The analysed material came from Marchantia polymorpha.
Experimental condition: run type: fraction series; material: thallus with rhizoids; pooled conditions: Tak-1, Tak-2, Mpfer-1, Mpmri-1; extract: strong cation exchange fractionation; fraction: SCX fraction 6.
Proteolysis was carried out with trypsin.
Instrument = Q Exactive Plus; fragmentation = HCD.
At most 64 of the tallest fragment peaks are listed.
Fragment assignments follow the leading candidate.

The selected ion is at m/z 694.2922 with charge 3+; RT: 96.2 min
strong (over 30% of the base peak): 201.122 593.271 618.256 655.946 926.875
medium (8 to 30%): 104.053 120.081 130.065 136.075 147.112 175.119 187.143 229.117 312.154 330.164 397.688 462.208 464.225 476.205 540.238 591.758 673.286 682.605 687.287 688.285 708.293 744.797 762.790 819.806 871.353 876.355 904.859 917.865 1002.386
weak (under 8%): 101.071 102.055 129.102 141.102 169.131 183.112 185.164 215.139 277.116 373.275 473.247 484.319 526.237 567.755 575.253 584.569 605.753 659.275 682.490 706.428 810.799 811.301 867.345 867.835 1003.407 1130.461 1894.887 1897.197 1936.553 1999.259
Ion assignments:
m/z 175.119: y1
m/z 464.225: y4
m/z 593.271: y5
m/z 708.293: y6
m/z 871.353: y7
m/z 1002.386: y8
m/z 1130.461: y9
m/z 762.790: y13++
m/z 819.806: y14++
m/z 876.355: y15++
m/z 584.569: y15+++
m/z 926.875: y16++
m/z 618.256: y16+++
m/z 655.946: y17+++
m/z 229.117: b2
m/z 330.164: b3
m/z 575.253: y5-H2O
m/z 810.799: y14-H2O++
m/z 811.301: y14-NH3++
m/z 867.345: y15-H2O++
m/z 867.835: y15-NH3++
m/z 917.865: y16-H2O++
m/z 312.154: b3-H2O
m/z 201.122: a2
m/z 688.285: p-H2O+++
m/z 187.143: IT-CO internal
m/z 215.139: IT internal
m/z 101.071: Q immonium
m/z 102.055: E immonium
m/z 104.053: M immonium
m/z 136.075: Y immonium
First choice: DITLNGAVEQMYDEMASR with a calcium ion in place of two protons (+37.947 Da) (unlocalised) [fairly confident]
Neutral mass: 2079.855 Da